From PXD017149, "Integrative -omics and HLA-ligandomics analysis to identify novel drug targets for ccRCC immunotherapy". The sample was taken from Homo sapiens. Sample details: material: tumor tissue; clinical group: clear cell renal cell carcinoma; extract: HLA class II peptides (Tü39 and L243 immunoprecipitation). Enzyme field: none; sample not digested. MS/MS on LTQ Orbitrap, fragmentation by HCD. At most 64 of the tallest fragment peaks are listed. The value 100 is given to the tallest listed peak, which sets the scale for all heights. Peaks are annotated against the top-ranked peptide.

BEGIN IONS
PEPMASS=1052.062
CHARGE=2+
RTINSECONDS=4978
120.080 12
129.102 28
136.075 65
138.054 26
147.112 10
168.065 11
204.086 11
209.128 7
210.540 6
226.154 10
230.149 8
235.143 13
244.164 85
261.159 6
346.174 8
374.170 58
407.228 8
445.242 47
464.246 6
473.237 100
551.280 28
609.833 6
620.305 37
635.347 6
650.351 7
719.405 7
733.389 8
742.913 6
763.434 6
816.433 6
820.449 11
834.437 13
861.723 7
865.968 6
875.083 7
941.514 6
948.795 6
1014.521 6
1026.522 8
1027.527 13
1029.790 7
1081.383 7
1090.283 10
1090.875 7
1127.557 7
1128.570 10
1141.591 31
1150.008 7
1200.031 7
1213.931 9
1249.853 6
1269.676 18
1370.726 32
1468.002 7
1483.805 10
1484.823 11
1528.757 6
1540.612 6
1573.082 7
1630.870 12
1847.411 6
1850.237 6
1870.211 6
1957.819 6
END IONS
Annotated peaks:
- 147.112: y1
- 244.164: y2
- 407.228: y3
- 464.246: y4
- 551.280: y5
- 650.351: y6
- 763.434: y7
- 1027.527: y9
- 1141.591: y11
- 1269.676: y12
- 635.347: y12++
- 1370.726: y13
- 1483.805: y14
- 1630.870: y15
- 374.170: b3
- 473.237: b4
- 620.305: b5
- 733.389: b6
- 834.437: b7
- 820.449: b15++
- 129.102: y1-H2O
- 226.154: y2-H2O
- 816.433: b7-H2O
- 346.174: a3
- 445.242: a4
- 230.149: TK internal
- 261.159: FL internal
- 120.080: immonium F
- 136.075: immonium Y
Peptide: [Gln->pyro-Glu]-QVYVFLTKGGYTLVSGYPK
P(correct): 99%
Modifications: cyclisation to pyroglutamate on the N-terminus
Intensity explained: 71%
Bonds covered: 14 of 18
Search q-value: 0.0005
Neutral mass: 2102.109 Da
Order not fixed by the main ion series: Q1-Y3, Y11-T12